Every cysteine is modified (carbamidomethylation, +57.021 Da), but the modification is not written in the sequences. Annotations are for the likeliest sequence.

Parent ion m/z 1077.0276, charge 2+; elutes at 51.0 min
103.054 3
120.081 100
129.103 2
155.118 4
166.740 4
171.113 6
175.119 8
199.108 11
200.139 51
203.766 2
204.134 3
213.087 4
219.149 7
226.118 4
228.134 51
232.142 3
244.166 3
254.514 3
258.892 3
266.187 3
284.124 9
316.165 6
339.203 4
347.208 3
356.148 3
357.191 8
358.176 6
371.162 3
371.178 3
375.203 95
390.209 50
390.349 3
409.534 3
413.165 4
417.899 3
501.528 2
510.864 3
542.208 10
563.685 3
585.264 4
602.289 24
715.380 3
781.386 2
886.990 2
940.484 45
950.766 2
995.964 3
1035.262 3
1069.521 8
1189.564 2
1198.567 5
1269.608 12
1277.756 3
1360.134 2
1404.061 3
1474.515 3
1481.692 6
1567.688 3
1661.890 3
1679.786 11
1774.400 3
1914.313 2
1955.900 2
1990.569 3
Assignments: 175.119: y1 +R, 232.142: y2 +G, 390.209: y4 +GT, 602.289: y6 +PD, 715.380: y7 +L, 940.484: y9 +PQ, 1069.521: y10 +E, 1198.567: y11 +E, 1269.608: y12 +A, 1481.692: y14 +PD, 1679.786: y16 +PT, 228.134: b2 +NL, 375.203: b3 +F, 316.165: y3-NH3, 585.264: y6-NH3, 357.191: b3-H2O, 358.176: b3-NH3, 200.139: a2, 347.208: a3, 171.113: int. PT-CO, 199.108: int. PT, 213.087: int. PD, 226.118: int. PQ, 284.124: int. PDA, 339.203: int. PQL, 356.148: int. EEP, 413.165: int. PDAE, 542.208: int. PDAEE, 120.081: immonium F
ID: NLFVPTPDAEEPQLPDGTGR (confidence 0.99)
Elemental formula: C94H145N25O33
Monoisotopic mass: 2152.0437 Da
Precursor error: -1.4 ppm
Protein match: Protein transport protein Sec16A (SEC16A, O15027)
Protein positions: 2226-2245
Residues whose order the peaks leave open: N1-L2, P5-T6, P7-D8, P12-Q13, P15-D16, G17-T18

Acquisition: The analysed material came from Homo sapiens. Sample conditions: clinical group: histologically normal; time: adult; material: monocytes; extract: basic reversed-phase peptide fractionation; method: basic reversed-phase fractionation, LTQ Orbitrap Velos; fraction: 04. Fragmentation technique: HCD.